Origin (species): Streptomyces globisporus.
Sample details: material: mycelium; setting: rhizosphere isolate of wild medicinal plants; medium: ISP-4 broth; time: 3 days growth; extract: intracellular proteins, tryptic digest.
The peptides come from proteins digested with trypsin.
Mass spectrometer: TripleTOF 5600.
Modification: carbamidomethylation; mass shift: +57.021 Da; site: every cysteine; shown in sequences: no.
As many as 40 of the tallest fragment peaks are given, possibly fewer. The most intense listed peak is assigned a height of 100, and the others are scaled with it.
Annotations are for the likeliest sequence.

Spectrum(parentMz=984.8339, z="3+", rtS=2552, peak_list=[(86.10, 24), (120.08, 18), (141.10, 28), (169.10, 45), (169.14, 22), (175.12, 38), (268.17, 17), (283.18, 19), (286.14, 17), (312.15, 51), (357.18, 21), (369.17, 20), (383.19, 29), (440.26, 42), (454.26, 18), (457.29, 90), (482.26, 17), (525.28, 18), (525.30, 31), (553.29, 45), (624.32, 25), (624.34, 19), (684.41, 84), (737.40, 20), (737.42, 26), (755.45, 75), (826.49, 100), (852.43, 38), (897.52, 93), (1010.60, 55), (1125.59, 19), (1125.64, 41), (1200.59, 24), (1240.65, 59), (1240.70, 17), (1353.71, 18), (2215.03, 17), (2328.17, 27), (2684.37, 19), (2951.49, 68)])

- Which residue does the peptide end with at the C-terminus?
  Residue: arginine (R).

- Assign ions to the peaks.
  826.49 y9
897.52 y10
457.29 y4
684.41 y7
755.45 y8
1240.65 y13
1010.60 y11
312.15 int(PVD)
553.29 b6
169.10 b2
440.26 y4-NH3
1125.64 y12
175.12 y1
852.43 b9
525.30 a6
383.19 b4
141.10 a2
737.42 b8
1200.59 y25^2
86.10 L/I immonium
357.18 int(DGLA)
369.17 int(PVDG)
283.18 int(PGK)
624.34 b7
120.08 F immonium
482.26 int(PVDGL)
286.14 int(DGL)
268.17 b3

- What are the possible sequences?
  #1 APVDGLALDFTEAGAGNLDDLAAAGGLPGKR (prob. 99%)

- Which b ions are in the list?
  b2, b3, b4, b6, b7, b8 and b9.

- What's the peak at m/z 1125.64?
  For m/z 1125.64, the assignment is y12: the last 12 residues (DLAAAGGLPGKR), charge 1+.